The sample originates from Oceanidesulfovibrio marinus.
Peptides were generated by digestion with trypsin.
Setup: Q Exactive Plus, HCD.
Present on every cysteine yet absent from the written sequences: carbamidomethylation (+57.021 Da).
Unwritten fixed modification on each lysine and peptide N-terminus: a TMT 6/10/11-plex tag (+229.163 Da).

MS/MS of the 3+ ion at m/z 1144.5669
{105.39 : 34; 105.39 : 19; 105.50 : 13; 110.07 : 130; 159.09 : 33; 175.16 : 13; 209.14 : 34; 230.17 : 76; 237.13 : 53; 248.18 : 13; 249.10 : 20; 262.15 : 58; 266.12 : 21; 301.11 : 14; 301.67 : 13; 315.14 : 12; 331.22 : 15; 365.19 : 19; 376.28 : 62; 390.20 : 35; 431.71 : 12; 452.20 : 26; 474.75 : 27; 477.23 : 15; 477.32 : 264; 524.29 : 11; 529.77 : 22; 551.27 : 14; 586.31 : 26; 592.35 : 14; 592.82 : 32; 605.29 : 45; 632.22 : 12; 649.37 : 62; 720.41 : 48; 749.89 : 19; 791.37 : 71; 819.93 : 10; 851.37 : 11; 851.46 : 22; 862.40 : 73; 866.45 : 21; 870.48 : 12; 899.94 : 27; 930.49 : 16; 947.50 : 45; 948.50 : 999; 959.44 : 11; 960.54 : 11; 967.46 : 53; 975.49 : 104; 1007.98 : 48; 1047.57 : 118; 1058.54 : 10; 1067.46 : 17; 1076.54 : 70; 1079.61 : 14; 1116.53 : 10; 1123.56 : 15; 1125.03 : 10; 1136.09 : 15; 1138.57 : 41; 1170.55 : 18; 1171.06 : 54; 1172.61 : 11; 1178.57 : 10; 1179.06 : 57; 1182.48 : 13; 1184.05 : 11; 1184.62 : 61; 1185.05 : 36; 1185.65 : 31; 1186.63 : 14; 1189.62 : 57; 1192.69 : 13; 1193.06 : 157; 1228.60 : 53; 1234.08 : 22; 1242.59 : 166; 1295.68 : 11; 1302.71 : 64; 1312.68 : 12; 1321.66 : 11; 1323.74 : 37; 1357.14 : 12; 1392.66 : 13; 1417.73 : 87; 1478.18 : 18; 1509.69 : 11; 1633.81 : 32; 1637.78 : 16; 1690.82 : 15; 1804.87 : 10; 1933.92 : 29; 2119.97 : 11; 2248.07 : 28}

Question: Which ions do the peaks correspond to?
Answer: {"y1 +K": 376.28, "y2 +T": 477.32, "y3 +D": 592.35, "y4 +G": 649.37, "y5 +A": 720.41, "y7 +PM": 948.50, "y7(2+)": 474.75, "y8 +V": 1047.57, "y8(2+)": 524.29, "y9 +H": 1184.62, "y9(2+)": 592.82, "y10 +Q": 1312.68, "y11(2+) +W": 749.89, "y14(2+) +GNE": 899.94, "y16(2+) +SE": 1007.98, "y19(2+) +LLD": 1178.57, "b1 +C": 390.20, "b2 +S": 477.23, "b3 +Q": 605.29, "b4 +W": 791.37, "b5 +A": 862.40, "b6 +L": 975.49, "b7 +T": 1076.54, "b8 +L": 1189.62, "b9 +L": 1302.71, "b10 +D": 1417.73, "b12 +SE": 1633.81, "b13 +G": 1690.82, "b14 +N": 1804.87, "b15 +E": 1933.92, "b18(2+) +WQH": 1193.06, "b19(2+) +V": 1242.59, "b24(2+)": 1478.18, "y7-H2O": 930.49, "b7-H2O": 1058.54, "b18-H2O(2+)": 1184.05, "b19-NH3(2+)": 1234.08, "a6": 947.50, "prec-H2O(3+)": 1138.57, "int HV-CO": 209.14, "int HV": 237.13, "int QH": 266.12, "int EGN": 301.11, "int QW": 315.14, "int QHV": 365.19, "int WQH": 452.20, "int WQHV": 551.27, "imm(H)": 110.07, "imm(W)": 159.09, "cleaved tag": 230.17}

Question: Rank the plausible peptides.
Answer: CSQWALTLLDSEGNEWQHVPMAGDTK (0.99)

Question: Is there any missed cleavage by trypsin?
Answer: Missed sites: 0.